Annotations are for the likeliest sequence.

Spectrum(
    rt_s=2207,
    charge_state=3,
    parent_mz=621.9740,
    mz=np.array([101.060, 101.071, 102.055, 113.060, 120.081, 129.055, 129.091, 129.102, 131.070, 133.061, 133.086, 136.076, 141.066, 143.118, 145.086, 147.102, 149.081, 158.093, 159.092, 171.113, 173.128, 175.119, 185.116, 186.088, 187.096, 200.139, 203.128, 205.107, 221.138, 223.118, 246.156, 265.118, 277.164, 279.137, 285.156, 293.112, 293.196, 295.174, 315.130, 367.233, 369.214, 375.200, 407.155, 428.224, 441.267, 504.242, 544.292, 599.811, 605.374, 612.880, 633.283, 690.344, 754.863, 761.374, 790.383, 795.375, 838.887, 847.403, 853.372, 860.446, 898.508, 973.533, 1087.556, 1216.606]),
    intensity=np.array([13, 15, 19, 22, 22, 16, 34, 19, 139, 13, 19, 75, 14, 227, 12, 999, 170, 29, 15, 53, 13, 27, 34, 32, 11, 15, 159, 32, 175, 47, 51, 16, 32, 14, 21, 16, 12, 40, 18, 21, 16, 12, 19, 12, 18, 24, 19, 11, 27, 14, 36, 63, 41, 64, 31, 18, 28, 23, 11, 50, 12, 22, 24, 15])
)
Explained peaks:
m/z 102.06: imm E
m/z 136.08: imm Y
m/z 143.12: a_2
m/z 158.09: y_1-NH3
m/z 171.11: b_2
m/z 175.12: y_1
m/z 246.16: y_2
m/z 285.16: b_3
m/z 315.13: internal-NAE
m/z 375.20: y_3
m/z 407.16: internal-YEN
m/z 504.24: y_4
m/z 544.29: y_9^2+
m/z 599.81: y_10-H2O^2+
m/z 633.28: y_5
m/z 690.34: y_11^2+
m/z 754.86: y_12^2+
m/z 761.37: y_6
m/z 790.38: y_13^2+
m/z 838.89: y_14-NH3^2+
m/z 847.40: y_14^2+
m/z 860.45: y_7
m/z 973.53: y_8
m/z 1216.61: y_10
Leading candidate: GLNAEYENLVKEEEAR (confident)
Mods: none; Matched intensity: 29%; Bonds covered: 14 of 15; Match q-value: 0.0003; Order not fixed by the main ion series: G1-L2

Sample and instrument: Peptides were generated by digestion with trypsin. The instrument was Q Exactive HF, and the fragmentation method was HCD.